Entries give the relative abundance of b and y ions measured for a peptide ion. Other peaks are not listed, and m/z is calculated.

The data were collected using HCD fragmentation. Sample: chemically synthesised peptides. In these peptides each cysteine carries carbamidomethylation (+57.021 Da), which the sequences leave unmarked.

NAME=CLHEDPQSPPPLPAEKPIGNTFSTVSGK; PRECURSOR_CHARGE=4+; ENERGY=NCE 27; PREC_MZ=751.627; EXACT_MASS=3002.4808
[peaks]
147.113 / 0.9% y(1)
204.134 / 1.0% y(2)
274.122 / 0.5% b(2)
291.166 / 3.4% y(3)
328.129 / 0.7% b(5)++
376.655 / 0.8% b(6)++
390.235 / 0.9% y(4)
411.181 / 2.8% b(3)
440.685 / 7.7% b(7)++
484.201 / 11.8% b(8)++
491.282 / 0.9% y(5)
532.727 / 6.3% b(9)++
540.224 / 3.7% b(4)
544.958 / 6.4% y(16)+++
578.314 / 2.1% y(6)
581.253 / 3.2% b(10)++
604.320 / 5.1% y(12)++
615.004 / 2.6% y(18)+++
629.780 / 1.2% b(11)++
647.354 / 34.7% y(19)+++
655.250 / 19.2% b(5)
668.367 / 1.9% y(13)++
679.705 / 100.0% y(20)+++
686.322 / 1.7% b(12)++
708.716 / 3.2% y(21)+++
725.383 / 1.6% y(7)
732.888 / 0.8% y(14)++
768.407 / 0.8% y(15)++
783.753 / 1.3% y(23)+++
816.933 / 31.9% y(16)++
826.430 / 1.4% y(8)
873.475 / 2.3% y(17)++
880.362 / 11.3% b(7)
922.002 / 28.2% y(18)++
967.394 / 30.6% b(8)
970.528 / 49.6% y(19)++
997.495 / 3.1% y(10)
1019.054 / 18.3% y(20)++
1062.570 / 6.1% y(21)++
1207.632 / 6.6% y(12)
1335.727 / 0.7% y(13)
1632.859 / 1.0% y(16)

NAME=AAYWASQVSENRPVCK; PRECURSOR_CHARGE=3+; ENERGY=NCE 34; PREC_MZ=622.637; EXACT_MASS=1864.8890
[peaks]
136.075 / 100.0% Imm-Y
143.081 / 5.6% b(2)
147.113 / 37.6% y(1)
306.145 / 12.8% b(3)
307.143 / 17.2% y(2)
330.187 / 11.1% y(5)++
495.245 / 4.8% y(8)++
503.265 / 10.2% y(4)
608.809 / 4.3% y(10)++
652.325 / 15.4% y(11)++
687.843 / 22.9% y(12)++
773.409 / 6.1% y(6)
780.883 / 13.0% y(13)++
862.415 / 5.9% y(14)++
902.451 / 5.4% y(7)
989.483 / 34.3% y(8)
1088.552 / 12.6% y(9)
1303.642 / 5.2% y(11)

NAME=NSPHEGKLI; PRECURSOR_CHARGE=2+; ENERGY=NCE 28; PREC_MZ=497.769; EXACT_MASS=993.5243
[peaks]
132.102 / 21.5% y(1)
202.082 / 29.0% b(2)
245.186 / 26.4% y(2)
348.706 / 15.7% y(6)++
375.680 / 3.1% b(7)++
397.232 / 100.0% y(7)++
430.302 / 6.7% y(4)
432.222 / 30.2% b(8)++
440.748 / 15.1% y(8)++
559.345 / 11.3% y(5)
565.237 / 6.4% b(5)
622.258 / 2.9% b(6)
696.404 / 11.0% y(6)
750.353 / 21.5% b(7)
793.457 / 47.5% y(7)
863.437 / 10.0% b(8)

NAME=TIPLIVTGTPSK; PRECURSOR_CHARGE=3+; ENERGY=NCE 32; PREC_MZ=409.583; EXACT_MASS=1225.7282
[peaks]
147.113 / 42.6% y(1)
215.139 / 77.2% b(2)
234.145 / 16.2% y(2)
312.192 / 19.8% b(3)
331.198 / 100.0% y(3)
425.276 / 31.8% b(4)
432.245 / 4.5% y(4)
489.267 / 10.8% y(5)
538.360 / 11.4% b(5)
590.314 / 21.5% y(6)
689.383 / 5.8% y(7)
802.467 / 8.5% y(8)
915.551 / 5.1% y(9)

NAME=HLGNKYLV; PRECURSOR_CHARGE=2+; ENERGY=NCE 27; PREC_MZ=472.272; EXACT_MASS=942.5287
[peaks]
231.170 / 39.3% y(2)
251.150 / 73.3% b(2)
275.658 / 1.8% b(5)++
308.172 / 2.1% b(3)
357.190 / 38.9% b(6)++
394.234 / 3.2% y(3)
413.732 / 100.0% b(7)++
422.215 / 9.7% b(4)
522.329 / 3.9% y(4)
550.310 / 37.4% b(5)
636.372 / 1.4% y(5)
693.393 / 38.4% y(6)
713.373 / 20.7% b(6)
806.477 / 20.3% y(7)
826.457 / 6.7% b(7)

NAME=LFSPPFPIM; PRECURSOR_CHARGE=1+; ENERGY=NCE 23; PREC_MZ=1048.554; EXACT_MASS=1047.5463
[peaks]
360.195 / 3.8% y(3)
604.316 / 5.4% y(5)
689.366 / 31.2% b(6)
701.369 / 100.0% y(6)
788.401 / 30.0% y(7)
899.503 / 13.5% b(8)

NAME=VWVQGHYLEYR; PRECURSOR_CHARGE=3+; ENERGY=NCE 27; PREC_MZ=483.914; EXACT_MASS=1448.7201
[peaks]
175.119 / 5.1% y(1)
286.155 / 26.0% b(2)
338.182 / 16.0% y(2)
385.223 / 1.5% b(3)
440.719 / 9.6% y(6)++
467.225 / 5.0% y(3)
469.230 / 16.5% y(7)++
533.259 / 22.3% y(8)++
580.309 / 13.3% y(4)
582.793 / 100.0% y(9)++
675.833 / 46.2% y(10)++
743.372 / 16.7% y(5)
880.431 / 4.8% y(6)
937.453 / 25.8% y(7)
1065.511 / 7.7% y(8)

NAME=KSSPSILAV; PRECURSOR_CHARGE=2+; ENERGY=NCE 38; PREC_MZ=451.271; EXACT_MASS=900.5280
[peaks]
118.086 / 88.9% y(1)
189.123 / 70.8% y(2)
216.134 / 3.9% b(2)
244.129 / 1.1% b(5)++
302.207 / 1.4% y(3)
303.166 / 9.8% b(3)
357.213 / 5.2% b(7)++
400.219 / 1.4% b(4)
487.251 / 36.0% b(5)
600.335 / 100.0% b(6)
713.419 / 20.4% b(7)
784.456 / 3.8% b(8)

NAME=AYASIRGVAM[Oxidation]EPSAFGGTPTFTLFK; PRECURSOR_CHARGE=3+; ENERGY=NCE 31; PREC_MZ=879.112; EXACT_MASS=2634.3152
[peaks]
147.113 / 45.1% y(1)
235.108 / 59.2% b(2)
294.181 / 30.2% y(2)
306.145 / 16.9% b(3)
407.265 / 14.2% y(3)
427.245 / 13.2% y(7)++
508.313 / 17.7% y(4)
655.381 / 18.9% y(5)
735.885 / 12.8% y(14)++
800.406 / 12.9% y(15)++
818.452 / 45.6% b(8)
853.482 / 76.9% y(7)
889.489 / 35.2% b(9)
954.529 / 15.0% y(8)
1011.551 / 34.9% y(9)
1036.524 / 45.7% b(10)
1064.512 / 11.9% b(21)++
1068.572 / 86.8% y(10)
1165.567 / 100.0% b(11)
1215.641 / 52.3% y(11)
1286.678 / 18.9% y(12)
1373.710 / 16.8% y(13)
1470.763 / 15.5% y(14)

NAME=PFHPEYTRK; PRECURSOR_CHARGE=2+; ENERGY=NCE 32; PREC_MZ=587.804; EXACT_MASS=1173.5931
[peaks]
147.113 / 1.6% y(1)
245.128 / 3.8% b(2)
382.187 / 33.2% b(3)
397.214 / 11.8% y(6)++
404.262 / 0.7% y(3)
465.743 / 35.4% y(7)++
514.751 / 1.0% b(8)++
539.277 / 4.6% y(8)++
567.325 / 4.0% y(4)
696.367 / 4.6% y(5)
793.420 / 100.0% y(6)
930.479 / 10.6% y(7)
1077.548 / 2.1% y(8)

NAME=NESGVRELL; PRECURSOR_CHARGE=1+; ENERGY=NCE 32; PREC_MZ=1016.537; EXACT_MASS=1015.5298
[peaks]
244.093 / 11.9% b(2)
388.146 / 12.2% b(4)
487.215 / 14.7% b(5)
530.330 / 10.4% y(4)
643.316 / 27.7% b(6)
772.358 / 25.1% b(7)
773.452 / 100.0% y(7)
885.442 / 19.9% b(8)

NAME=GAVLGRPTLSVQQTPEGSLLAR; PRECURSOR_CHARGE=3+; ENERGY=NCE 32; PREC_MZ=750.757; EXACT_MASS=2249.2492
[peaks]
129.066 / 5.7% b(2)
175.119 / 21.5% y(1)
228.134 / 20.4% b(3)
246.156 / 8.9% y(2)
421.740 / 23.1% y(8)++
472.264 / 5.8% y(9)++
476.782 / 5.4% b(10)++
554.341 / 6.5% b(6)
616.378 / 22.4% y(6)
654.375 / 7.0% b(13)++
745.420 / 15.2% y(7)
842.473 / 100.0% y(8)
865.525 / 8.7% b(9)
943.521 / 22.1% y(9)
952.557 / 23.1% b(10)
955.526 / 7.2% y(18)++
1051.626 / 24.0% b(11)
1071.579 / 16.8% y(10)

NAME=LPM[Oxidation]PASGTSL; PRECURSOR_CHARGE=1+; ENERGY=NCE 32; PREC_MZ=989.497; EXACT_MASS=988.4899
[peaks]
211.144 / 6.3% b(2)
219.134 / 2.3% y(2)
320.182 / 1.4% y(3)
358.180 / 11.7% b(3)
455.232 / 4.2% b(4)
464.235 / 7.0% y(5)
526.269 / 12.6% b(5)
535.272 / 2.6% y(6)
613.301 / 5.2% b(6)
632.325 / 100.0% y(7)
670.323 / 3.7% b(7)
771.371 / 3.8% b(8)
779.360 / 4.4% y(8)
858.403 / 4.5% b(9)
876.413 / 15.5% y(9)

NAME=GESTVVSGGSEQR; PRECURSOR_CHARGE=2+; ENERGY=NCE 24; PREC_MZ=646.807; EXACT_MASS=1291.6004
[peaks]
175.119 / 3.4% y(1)
187.071 / 6.3% b(2)
274.103 / 2.8% b(3)
303.178 / 4.1% y(2)
375.151 / 6.9% b(4)
459.736 / 3.3% y(9)++
474.219 / 20.8% b(5)
510.259 / 5.0% y(10)++
519.252 / 6.3% y(4)
553.775 / 4.1% y(11)++
573.288 / 18.1% b(6)
576.274 / 11.0% y(5)
633.295 / 39.7% y(6)
660.320 / 4.8% b(7)
720.327 / 81.2% y(7)
774.363 / 3.9% b(9)
819.396 / 100.0% y(8)
918.464 / 14.3% y(9)
1019.512 / 4.1% y(10)
1106.544 / 4.4% y(11)